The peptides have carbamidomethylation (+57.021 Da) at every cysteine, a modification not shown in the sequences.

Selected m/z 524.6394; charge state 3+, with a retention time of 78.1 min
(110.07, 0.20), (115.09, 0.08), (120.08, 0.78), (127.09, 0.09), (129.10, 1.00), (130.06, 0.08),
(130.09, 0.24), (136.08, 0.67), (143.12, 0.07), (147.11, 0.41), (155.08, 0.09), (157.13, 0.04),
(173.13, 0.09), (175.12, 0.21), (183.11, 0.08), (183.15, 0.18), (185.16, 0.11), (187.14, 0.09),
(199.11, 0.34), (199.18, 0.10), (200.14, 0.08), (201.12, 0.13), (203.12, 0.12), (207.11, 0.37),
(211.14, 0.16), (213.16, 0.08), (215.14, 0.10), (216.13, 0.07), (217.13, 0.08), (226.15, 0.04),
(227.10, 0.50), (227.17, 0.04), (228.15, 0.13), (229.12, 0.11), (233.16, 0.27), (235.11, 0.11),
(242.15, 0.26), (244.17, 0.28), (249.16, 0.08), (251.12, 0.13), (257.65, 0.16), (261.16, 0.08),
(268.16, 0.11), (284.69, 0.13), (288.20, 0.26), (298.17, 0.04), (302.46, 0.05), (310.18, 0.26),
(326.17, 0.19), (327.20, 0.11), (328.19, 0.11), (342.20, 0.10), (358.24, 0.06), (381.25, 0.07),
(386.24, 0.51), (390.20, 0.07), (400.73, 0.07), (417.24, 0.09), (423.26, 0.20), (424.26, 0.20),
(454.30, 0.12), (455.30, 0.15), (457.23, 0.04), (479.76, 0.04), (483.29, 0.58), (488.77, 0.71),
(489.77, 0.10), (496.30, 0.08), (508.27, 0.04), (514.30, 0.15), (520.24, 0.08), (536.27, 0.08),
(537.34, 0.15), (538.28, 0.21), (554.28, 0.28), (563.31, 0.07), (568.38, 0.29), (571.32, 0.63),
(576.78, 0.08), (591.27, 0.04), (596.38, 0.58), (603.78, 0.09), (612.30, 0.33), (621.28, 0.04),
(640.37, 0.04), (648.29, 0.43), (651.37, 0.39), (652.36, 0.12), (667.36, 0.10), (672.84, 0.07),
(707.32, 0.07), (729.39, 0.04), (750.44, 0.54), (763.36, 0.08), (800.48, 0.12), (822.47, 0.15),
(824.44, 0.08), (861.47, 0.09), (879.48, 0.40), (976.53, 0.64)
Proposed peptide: SKGLPLPEVLDLYK, secure
Monoisotopic mass: 1570.8970 Da | Bonds covered: 11 of 13 | From protein: 10-formyltetrahydrofolate dehydrogenase (100119020, A0A7M7G7T3) | Position in protein: 64-77 | Order not fixed by the main ion series: S1-K2, G3-L4
Assignments: 129.10 [y1-H2O] | 130.09 [y1-NH3] | 136.08 [imm. Y] | 147.11 [y1] | 199.11 [b2-NH3] | 216.13 [b2] | 242.15 [b5^2] | 268.16 [int GLP] | 310.18 [y2] | 326.17 [int PEV] | 328.19 [int VLD] | 342.20 [int EVL] | 381.25 [int GLPL] | 386.24 [b4] | 423.26 [y3] | 455.30 [a5] | 457.23 [int EVLD] | 479.76 [y8-H2O^2] | 483.29 [b5] | 488.77 [y8^2] | 538.28 [y4] | 554.28 [int PEVLD] | 568.38 [a6] | 596.38 [b6] | 651.37 [y5] | 750.44 [y6] | 822.47 [b8] | 861.47 [y7-H2O] | 879.48 [y7] | 976.53 [y8]

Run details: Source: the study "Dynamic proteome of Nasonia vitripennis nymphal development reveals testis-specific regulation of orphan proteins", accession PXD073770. The sample derives from Nasonia vitripennis. Protease for the digest: trypsin. Instrument: Q Exactive HF.